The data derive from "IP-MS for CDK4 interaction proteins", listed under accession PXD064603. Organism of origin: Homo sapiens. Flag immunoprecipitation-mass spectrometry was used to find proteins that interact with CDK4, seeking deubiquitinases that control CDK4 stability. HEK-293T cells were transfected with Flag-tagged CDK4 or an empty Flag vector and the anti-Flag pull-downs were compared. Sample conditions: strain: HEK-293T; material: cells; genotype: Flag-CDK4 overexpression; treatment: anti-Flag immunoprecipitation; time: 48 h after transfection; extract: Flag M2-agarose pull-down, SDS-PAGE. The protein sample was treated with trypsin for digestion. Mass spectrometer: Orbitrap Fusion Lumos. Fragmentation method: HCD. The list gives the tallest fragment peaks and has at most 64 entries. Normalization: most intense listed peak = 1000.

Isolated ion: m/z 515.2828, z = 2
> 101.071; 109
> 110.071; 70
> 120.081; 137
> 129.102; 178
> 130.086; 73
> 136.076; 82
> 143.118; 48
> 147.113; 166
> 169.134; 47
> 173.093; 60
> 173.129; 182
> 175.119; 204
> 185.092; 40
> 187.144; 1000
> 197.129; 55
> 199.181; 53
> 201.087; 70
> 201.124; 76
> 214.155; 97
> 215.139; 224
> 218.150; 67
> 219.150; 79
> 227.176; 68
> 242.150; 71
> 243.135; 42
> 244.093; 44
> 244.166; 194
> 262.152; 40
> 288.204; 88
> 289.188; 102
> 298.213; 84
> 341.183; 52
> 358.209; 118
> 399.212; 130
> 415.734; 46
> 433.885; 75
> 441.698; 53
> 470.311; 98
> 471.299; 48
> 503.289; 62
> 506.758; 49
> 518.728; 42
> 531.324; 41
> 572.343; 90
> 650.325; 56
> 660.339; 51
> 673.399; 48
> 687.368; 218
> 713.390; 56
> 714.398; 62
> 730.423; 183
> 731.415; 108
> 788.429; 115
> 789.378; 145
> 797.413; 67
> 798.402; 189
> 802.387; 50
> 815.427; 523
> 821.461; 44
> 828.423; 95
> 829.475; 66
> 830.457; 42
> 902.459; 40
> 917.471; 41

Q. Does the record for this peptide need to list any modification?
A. The answer is no.

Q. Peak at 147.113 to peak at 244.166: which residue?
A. A residue mass of 97.053, that of proline (P), matches the observed gap of 97.053.

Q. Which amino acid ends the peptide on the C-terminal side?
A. Lysine, K.

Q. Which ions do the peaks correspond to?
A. y(1) = 147.113, y(2) = 244.166, y(3) = 358.209, y(5) = 572.343, y(6) = 687.368, y(7) = 815.427, b(2) = 215.139, y(1)-18 = 129.102, y(1)-17 = 130.086, y(3)-17 = 341.183, y(7)-18 = 797.413, y(7)-17 = 798.402, y(7)-18^2+ = 399.212, b(2)-18 = 197.129, a(2) = 187.144, int(IQ-28) = 214.155, int(IQ) = 242.150, int(QD) = 244.093, immonium Q = 101.071

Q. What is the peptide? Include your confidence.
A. TIQDTLNPK, almost certain

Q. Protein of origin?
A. Intersectin-1 (ITSN1, Q15811), residues 1634 to 1642 (not unique: other genes encoding it, 1).

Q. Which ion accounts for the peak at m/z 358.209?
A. The ion y(3) gives the peak at m/z 358.209; it corresponds to the last 3 residues (NPK), charge 1+.